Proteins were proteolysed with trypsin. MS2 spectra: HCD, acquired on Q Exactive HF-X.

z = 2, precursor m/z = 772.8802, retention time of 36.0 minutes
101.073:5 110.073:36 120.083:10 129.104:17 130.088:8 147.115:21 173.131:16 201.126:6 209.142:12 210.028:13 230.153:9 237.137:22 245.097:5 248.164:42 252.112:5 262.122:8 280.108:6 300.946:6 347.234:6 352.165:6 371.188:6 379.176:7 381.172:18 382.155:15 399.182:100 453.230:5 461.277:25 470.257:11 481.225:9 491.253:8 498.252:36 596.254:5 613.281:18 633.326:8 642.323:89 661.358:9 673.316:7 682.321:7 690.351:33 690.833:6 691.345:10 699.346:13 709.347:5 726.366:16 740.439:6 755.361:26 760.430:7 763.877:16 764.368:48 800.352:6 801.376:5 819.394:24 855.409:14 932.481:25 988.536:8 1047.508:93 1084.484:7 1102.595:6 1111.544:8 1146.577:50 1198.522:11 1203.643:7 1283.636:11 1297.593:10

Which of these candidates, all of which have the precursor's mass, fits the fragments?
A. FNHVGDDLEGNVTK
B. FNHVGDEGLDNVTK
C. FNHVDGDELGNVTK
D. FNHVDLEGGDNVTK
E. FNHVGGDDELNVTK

It is D, FNHVDLEGGDNVTK.

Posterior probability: 0.99
Interpreted peaks:
- 147.115: y1
- 248.164: y2
- 347.234: y3
- 461.277: y4
- 633.326: y6
- 690.351: y7
- 819.394: y8
- 932.481: y9
- 1047.508: y10
- 1146.577: y11
- 1283.636: y12
- 642.323: y12^2
- 699.346: y13^2
- 262.122: b2
- 399.182: b3
- 498.252: b4
- 613.281: b5
- 726.366: b6
- 855.409: b7
- 1084.484: b10
- 1198.522: b11
- 1297.593: b12
- 129.104: y1-H2O
- 130.088: y1-NH3
- 230.153: y2-H2O
- 801.376: y8-H2O
- 690.833: y13-NH3^2
- 245.097: b2-NH3
- 381.172: b3-H2O
- 382.155: b3-NH3
- 481.225: b4-NH3
- 596.254: b5-NH3
- 371.188: a3
- 470.257: a4
- 763.877: precursor-H2O^2
- 764.368: precursor-NH3^2
- 173.131: internal VT-CO
- 201.126: internal VT
- 209.142: internal HV-CO
- 237.137: internal HV
- 252.112: internal NH
- 352.165: internal HVD
- 110.073: imm(H)
- 120.083: imm(F)